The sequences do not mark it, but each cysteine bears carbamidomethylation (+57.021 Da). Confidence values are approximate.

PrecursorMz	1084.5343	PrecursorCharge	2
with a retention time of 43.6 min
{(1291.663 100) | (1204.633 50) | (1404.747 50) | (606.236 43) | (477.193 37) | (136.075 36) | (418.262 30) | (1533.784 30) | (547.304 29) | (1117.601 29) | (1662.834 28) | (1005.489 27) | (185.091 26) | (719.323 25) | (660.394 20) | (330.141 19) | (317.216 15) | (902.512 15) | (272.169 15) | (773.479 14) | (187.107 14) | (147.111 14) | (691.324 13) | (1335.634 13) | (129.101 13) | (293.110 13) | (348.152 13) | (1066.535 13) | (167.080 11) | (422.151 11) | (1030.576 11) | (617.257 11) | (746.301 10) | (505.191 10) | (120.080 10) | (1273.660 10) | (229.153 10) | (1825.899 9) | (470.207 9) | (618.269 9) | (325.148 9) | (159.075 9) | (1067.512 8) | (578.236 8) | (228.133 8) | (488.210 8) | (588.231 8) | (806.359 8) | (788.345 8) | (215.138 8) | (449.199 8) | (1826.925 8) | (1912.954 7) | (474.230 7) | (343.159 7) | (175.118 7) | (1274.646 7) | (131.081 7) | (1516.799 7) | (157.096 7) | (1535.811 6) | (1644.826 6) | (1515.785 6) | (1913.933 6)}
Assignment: no confident match

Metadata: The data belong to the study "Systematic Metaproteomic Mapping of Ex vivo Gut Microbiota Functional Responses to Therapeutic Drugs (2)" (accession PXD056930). Sample details: organism: human gut metagenome; material: feces (ex vivo cultured gut microbiota). Peptides were produced with trypsin as the protease. Spectra from Orbitrap Exploris 480, fragmentation method HCD.